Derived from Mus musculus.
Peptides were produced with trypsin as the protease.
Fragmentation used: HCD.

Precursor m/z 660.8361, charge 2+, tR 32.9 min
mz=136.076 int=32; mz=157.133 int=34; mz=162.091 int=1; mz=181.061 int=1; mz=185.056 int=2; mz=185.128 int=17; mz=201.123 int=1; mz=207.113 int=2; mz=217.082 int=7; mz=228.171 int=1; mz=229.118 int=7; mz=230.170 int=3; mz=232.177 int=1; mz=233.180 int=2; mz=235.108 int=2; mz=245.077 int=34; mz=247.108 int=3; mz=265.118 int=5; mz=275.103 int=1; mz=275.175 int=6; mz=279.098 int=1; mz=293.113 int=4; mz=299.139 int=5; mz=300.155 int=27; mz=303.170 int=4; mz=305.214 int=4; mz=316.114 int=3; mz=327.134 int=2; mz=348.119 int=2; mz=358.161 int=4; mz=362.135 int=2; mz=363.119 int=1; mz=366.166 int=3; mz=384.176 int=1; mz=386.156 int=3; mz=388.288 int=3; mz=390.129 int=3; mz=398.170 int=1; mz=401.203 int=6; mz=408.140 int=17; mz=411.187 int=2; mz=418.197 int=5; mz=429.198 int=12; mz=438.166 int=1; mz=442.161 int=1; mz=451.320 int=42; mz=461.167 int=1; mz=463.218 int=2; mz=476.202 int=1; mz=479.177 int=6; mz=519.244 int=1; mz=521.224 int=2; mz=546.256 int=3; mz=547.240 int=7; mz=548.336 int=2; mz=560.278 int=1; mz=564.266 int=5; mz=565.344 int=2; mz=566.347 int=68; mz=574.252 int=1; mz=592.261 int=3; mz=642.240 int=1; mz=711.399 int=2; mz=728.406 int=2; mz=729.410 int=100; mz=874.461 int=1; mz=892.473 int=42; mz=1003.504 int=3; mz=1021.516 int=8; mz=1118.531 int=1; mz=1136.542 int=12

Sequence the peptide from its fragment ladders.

Precursor m/z 660.8361 at 2+ works out to 1319.658 Da neutral mass.

The y series is read from the C-terminus and starts from water plus a proton (19.018):
y1 451.320: +432.302 = K(+304.21)
y2 566.347: +115.027 = D
y3 729.410: +163.063 = Y
y4 892.473: +163.063 = Y
y5 1021.516: +129.043 = E
y6 1136.542: +115.026 = D
Beyond the last y ion, up to the whole peptide (MH+): 184.12 = a gap consistent with A + L/I

Take a proton (1.007) as the start and read the b series from the N-terminus:
b2 185.128: +184.121 = a gap consistent with A + L/I
b3 300.155: +115.027 = D
b4 429.198: +129.043 = E
b5 592.261: +163.063 = Y
From: last b ion; to: whole peptide (MH+ - H2O); difference: 710.39 = an unassigned stretch

Result: <gap 184.121>DEYYDK(tmtpro), incomplete where a mass is shown.

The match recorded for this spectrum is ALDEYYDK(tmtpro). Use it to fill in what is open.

184.121: AL, 184.121 by calculation
Its calculated mass is 1319.657 Da, and the precursor gives 1319.658.

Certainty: high
Peak annotations: 136.076 (immonium Y) | 157.133 (a2) | 185.128 (b2) | 201.123 (int LD-CO) | 217.082 (int DE-CO) | 229.118 (int LD) | 245.077 (int DE) | 265.118 (int EY-CO) | 275.103 (int EY-H2O) | 279.098 (int YD) | 293.113 (int EY) | 299.139 (int YY-CO) | 300.155 (b3) | 305.214 (tag ion) | 327.134 (int YY) | 358.161 (int LDE) | 390.129 (int DEY-H2O) | 401.203 (a4) | 408.140 (int DEY) | 411.187 (b4-H2O) | 429.198 (b4) | 442.161 (int YYD) | 451.320 (y1) | 521.224 (int LDEY) | 548.336 (y2-H2O) | 564.266 (a5) | 566.347 (y2) | 574.252 (b5-H2O) | 592.261 (b5) | 711.399 (y3-H2O) | 729.410 (y3) | 874.461 (y4-H2O) | 892.473 (y4) | 1003.504 (y5-H2O) | 1021.516 (y5) | 1118.531 (y6-H2O) | 1136.542 (y6)